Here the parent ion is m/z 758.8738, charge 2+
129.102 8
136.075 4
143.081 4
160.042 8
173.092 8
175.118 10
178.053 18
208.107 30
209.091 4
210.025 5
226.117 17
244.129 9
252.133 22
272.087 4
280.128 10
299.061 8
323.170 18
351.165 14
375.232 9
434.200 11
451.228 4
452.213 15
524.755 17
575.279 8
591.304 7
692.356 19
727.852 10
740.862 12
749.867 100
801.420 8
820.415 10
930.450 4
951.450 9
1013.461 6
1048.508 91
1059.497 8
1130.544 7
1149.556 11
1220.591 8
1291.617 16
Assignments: 175.118 (y1), 375.232 (y3), 591.304 (y5), 692.356 (y6), 820.415 (y7), 951.450 (y8), 1048.508 (y9), 524.755 (y9²⁺), 1149.556 (y10), 575.279 (y10²⁺), 1220.591 (y11), 1291.617 (y12), 226.117 (b2), 1013.461 (b10), 208.107 (b2-H2O), 209.091 (b2-NH3), 280.128 (b3-NH3), 351.165 (b4-NH3), 451.228 (b5-H2O), 452.213 (b5-NH3), 749.867 (precursor-H2O²⁺), 143.081 (int AA), 173.092 (int AT), 244.129 (int AAT)
Sequence: QPAATPMQTSELSR
Conf.: 99%
PTMs: none
Elemental formula: C62H105N19O23S
Share of listed intensity explained: 74%
Bonds covered: 11 of 13
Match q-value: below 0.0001

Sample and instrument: Species listed for the study: Homo sapiens and Mus musculus. Sample details: material: heart; time: adult (90 days); extract: mitochondria-enriched protein extract. Digestion: trypsin. The mass spectrometer used for acquisition was Q Exactive.